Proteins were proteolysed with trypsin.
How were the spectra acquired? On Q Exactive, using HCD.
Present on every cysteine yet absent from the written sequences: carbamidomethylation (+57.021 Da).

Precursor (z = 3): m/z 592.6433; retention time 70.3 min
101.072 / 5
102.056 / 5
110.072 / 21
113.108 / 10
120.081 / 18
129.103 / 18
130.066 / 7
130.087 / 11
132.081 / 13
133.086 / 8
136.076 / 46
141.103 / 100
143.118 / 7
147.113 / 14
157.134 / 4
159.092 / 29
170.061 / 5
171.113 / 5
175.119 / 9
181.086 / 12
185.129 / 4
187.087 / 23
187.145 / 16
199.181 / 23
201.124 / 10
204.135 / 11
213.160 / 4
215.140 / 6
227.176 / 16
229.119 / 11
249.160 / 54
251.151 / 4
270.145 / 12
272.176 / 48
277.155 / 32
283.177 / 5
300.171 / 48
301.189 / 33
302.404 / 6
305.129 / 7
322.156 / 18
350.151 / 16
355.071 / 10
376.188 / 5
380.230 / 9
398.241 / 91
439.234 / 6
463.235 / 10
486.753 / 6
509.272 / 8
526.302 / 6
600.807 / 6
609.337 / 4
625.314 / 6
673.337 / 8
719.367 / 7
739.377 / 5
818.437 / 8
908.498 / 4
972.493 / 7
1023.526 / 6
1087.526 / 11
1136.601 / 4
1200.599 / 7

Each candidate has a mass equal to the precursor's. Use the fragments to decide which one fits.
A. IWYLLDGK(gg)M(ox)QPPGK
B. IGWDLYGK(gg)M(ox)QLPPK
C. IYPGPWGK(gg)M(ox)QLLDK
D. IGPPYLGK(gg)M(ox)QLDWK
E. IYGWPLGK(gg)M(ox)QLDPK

(A)

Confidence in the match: very strong
Assigned peaks:
  101.072 Imm-Q
  129.103 y1-H2O
  130.087 y1-NH3
  136.076 Imm-Y
  147.113 y1
  159.092 Imm-W
  199.181 internal LL-CO
  201.124 internal LD-CO
  204.135 y2
  227.176 internal LL
  229.119 internal LD
  249.160 internal YL-CO
  272.176 a2
  277.155 internal YL
  283.177 y3-H2O
  300.171 b2
  301.189 y3
  322.156 internal WY-CO
  350.151 internal WY
  380.230 y4-H2O
  398.241 y4
  463.235 b3
  486.753 y8^2
  509.272 y5-NH3
  526.302 y5
  600.807 y10^2
  609.337 y6-CH4SO
  673.337 y6
  908.498 y8-CH4SO
  972.493 y8
  1023.526 y9-CH4SO
  1087.526 y9
  1136.601 y10-CH4SO
  1200.599 y10